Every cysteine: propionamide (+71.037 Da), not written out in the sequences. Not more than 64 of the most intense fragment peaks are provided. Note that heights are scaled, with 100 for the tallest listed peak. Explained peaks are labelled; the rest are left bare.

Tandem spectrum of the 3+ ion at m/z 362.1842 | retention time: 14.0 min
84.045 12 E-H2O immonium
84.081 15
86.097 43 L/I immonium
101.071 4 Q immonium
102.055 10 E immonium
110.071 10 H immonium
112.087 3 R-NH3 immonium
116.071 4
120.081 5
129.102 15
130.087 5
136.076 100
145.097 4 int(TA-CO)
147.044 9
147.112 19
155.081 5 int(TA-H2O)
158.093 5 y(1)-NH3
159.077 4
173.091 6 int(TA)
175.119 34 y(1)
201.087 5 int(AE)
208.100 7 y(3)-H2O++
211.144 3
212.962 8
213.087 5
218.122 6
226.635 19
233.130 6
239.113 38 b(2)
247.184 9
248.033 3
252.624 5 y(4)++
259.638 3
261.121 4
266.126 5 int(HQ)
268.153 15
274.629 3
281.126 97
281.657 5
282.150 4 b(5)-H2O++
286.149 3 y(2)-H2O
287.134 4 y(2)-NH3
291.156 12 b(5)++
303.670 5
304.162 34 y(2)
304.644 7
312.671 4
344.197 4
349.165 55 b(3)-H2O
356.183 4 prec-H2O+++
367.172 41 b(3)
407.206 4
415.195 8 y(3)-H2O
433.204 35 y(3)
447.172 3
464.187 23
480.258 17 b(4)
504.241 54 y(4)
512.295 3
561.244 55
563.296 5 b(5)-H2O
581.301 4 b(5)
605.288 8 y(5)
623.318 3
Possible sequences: {"THQLTAEER": 0.99}
Error: -0.1 ppm
Bonds covered: 7 of 8
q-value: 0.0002
From protein: 4a-hydroxytetrahydrobiopterin dehydratase (TXNDC15, A0AAA9TYR8)
Location: 341-349
Taxon: Bos taurus
Measured neutral mass: 1083.531 Da
Termini: one end was not made by the enzyme

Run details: The sample originates from Bos taurus. The sample: strain: German Holstein; material: kidney cortex and medulla; medium: total mixed ration, 15% crude protein. The digestion used trypsin. Instrument = Q Exactive HF.